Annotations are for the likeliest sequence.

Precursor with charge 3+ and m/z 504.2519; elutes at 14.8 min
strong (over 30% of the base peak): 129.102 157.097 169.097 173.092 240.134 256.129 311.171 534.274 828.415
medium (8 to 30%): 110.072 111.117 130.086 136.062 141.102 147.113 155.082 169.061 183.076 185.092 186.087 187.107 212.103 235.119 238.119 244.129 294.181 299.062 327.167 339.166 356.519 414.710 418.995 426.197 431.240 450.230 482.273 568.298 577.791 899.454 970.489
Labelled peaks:
147.11,y1
294.18,y2
431.24,y3
568.30,y4
828.42,y6
414.71,y6^2
899.45,y7
450.23,y7^2
970.49,y8
534.27,y9^2
577.79,y10^2
129.10,y1-H2O
130.09,y1-NH3
183.08,b2-H2O
339.17,b4-H2O
426.20,b5-H2O
173.09,a2
141.10,int. PA-CO
157.10,int. GV
169.10,int. PA
185.09,int. SP
187.11,int. VS
238.12,int. SPA-H2O
240.13,int. PAA
244.13,int. GVS
256.13,int. SPA
327.17,int. SPAA
110.07,imm. H
Sequences that fit:
- EAGVSPAAPYHHFK (confidence 0.99)
Modifications: none | Formula: C70H99N19O19 | Theoretical neutral mass: 1509.7365 Da | Mass error: -1.7 ppm | Share of listed intensity explained: 76% | Cleavages seen: 9 of 13 | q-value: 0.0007 | Source protein: TetR-family transcriptional regulator (CCNA_02287, A0A0H3CA16) | Location: 44-57 | Measured neutral mass: 1509.734 Da | Order not fixed by the main ion series: E1-V4, P9-Y10

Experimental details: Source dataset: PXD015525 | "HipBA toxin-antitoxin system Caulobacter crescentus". The sample originates from Caulobacter vibrioides NA1000. The digest was prepared with trypsin. Data were collected with HCD fragmentation on Q Exactive.